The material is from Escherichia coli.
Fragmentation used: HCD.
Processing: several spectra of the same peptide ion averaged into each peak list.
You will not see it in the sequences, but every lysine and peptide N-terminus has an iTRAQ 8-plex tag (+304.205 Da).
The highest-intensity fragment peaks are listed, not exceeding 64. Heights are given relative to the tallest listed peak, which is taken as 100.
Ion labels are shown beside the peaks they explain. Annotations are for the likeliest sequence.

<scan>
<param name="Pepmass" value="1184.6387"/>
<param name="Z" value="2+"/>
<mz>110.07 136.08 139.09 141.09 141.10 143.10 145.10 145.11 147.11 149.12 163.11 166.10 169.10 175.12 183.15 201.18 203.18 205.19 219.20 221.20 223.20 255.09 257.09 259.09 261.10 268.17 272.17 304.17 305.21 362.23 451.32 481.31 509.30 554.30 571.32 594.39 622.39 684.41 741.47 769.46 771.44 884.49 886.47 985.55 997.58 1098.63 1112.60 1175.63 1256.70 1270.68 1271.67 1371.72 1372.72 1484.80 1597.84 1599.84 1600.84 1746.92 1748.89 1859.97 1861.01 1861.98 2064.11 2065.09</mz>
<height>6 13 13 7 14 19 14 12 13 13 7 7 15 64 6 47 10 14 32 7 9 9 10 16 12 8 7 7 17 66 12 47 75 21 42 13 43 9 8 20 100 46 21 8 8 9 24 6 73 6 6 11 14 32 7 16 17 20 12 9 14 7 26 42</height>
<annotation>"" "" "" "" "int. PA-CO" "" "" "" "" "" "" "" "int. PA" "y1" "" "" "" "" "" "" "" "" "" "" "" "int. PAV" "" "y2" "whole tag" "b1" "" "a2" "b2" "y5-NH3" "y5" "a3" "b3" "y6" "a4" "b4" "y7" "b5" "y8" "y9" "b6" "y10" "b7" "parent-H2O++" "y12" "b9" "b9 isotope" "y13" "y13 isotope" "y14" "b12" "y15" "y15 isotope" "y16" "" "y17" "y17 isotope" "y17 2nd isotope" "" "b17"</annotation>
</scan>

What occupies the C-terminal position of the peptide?
R (arginine).

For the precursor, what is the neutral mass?
Subtract 1.00728 from the m/z and multiply the result by 2: 2367.263 Da.

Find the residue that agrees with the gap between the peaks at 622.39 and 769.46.
Gap 147.07: phenylalanine (F), residue mass 147.07.

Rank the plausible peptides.
GFLFDLDGTLVDSLPAVER 0.99

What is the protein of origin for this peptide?
Hexitol phosphatase A (hxpA, P77625), residues 5 to 23.

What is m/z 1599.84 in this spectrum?
m/z 1599.84 is assigned as y15, that is, the last 15 residues (DLDGTLVDSLPAVER), charge 1+.